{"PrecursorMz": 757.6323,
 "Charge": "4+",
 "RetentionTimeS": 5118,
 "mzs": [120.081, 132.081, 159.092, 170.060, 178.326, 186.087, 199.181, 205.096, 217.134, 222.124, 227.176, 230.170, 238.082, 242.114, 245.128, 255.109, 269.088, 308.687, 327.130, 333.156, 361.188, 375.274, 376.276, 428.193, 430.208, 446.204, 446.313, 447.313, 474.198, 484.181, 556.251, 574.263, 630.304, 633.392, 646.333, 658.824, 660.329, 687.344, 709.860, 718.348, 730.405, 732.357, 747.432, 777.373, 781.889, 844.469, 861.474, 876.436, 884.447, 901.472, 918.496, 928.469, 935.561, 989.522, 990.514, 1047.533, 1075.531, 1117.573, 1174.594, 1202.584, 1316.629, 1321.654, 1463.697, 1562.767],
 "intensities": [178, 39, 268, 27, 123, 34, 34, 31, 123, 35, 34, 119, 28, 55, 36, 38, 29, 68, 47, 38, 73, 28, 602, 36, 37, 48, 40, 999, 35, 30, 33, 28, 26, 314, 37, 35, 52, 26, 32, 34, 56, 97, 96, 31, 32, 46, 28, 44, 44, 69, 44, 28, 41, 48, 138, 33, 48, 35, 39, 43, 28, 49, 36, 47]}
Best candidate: SGPFGQIFRPDNFVFGQSGAGNNWAK(+229.16)
Match probability: 99%
Next best: nothing close
Modified residues: a TMT 6/10/11-plex tag on K26
Chemical formula: C136[13C]4H200N37[15N]O38
Precursor mass error: +0.4 ppm
Matched intensity: 79%
Bonds covered: 16 of 25
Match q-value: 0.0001
Marked peaks:
376.276 y1
447.313 y2
633.392 y3
747.432 y4
861.474 y5
918.496 y6
989.522 y7
242.114 b3
446.204 b5
574.263 b6
687.344 b7
990.514 b9
1202.584 b11
1316.629 b12
658.824 b12^2
1463.697 b13
732.357 b13^2
1562.767 b14
781.889 b14^2
308.687 y3-NH3^2
730.405 y4-NH3
901.472 y6-NH3
428.193 b5-H2O
556.251 b6-H2O
1174.594 a11
186.087 internal GQ
205.096 internal FG
217.134 internal PF-CO
245.128 internal PF
327.130 internal PDN
333.156 internal FGQ
361.188 internal NFV
430.208 internal PFGQ
474.198 internal PDNF
120.081 imm F
159.092 imm W
230.170 intact tag

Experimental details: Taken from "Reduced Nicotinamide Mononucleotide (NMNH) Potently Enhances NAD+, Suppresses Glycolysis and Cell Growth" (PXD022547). Organism(s): Homo sapiens. The study tests whether reduced nicotinamide mononucleotide (NMNH) raises NAD+ and NADH more strongly than NMN and how it affects glycolysis, the TCA cycle and cell growth. Proteomics of human cultured cells treated with NMNH or control used TMT sixplex labelling, so each run holds a mix of conditions, apparently split into HPLC fractions. Recorded for this sample: material: cultured cells. The proteins underwent trypsin digestion. Data were collected with HCD fragmentation on Orbitrap Fusion Lumos.